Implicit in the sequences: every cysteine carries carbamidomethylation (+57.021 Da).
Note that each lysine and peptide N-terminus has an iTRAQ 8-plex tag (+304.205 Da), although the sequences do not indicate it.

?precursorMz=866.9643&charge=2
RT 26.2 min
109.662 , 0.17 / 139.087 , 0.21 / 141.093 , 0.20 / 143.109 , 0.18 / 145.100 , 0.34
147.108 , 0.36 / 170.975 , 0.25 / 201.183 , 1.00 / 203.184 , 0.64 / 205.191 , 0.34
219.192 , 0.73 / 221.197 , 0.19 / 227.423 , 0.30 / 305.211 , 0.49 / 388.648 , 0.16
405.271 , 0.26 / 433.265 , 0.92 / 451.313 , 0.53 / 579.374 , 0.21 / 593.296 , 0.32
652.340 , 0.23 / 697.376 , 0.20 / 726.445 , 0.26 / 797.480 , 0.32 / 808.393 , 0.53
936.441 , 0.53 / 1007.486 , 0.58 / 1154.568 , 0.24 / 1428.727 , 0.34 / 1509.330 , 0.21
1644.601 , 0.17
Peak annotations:
m/z 451.313: y1 +K
m/z 579.374: y2 +Q
m/z 726.445: y3 +F
m/z 797.480: y4 +A
m/z 433.265: b1 +Q
m/z 593.296: b2 +C
m/z 808.393: b4 +SQ
m/z 936.441: b5 +Q
m/z 1007.486: b6 +A
m/z 1154.568: b7 +F
m/z 405.271: a1
m/z 652.340: a3
m/z 305.211: tag ion
Rank 1: QCSQQAFQK (firm)
Monoisotopic mass: 1731.9188 Da | Precursor mass error: -2.7 ppm | Intensity explained: 48% | Neutral mass: 1731.914 Da | Order not shown by the fragments: S3-Q4

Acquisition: The sample was prepared from Capra hircus. Conditions of this sample: strain: Anhui white goat; material: ovary; itraq mix: prepubertal and pubertal ovaries. The digesting enzyme was trypsin. The instrument was Q Exactive HF.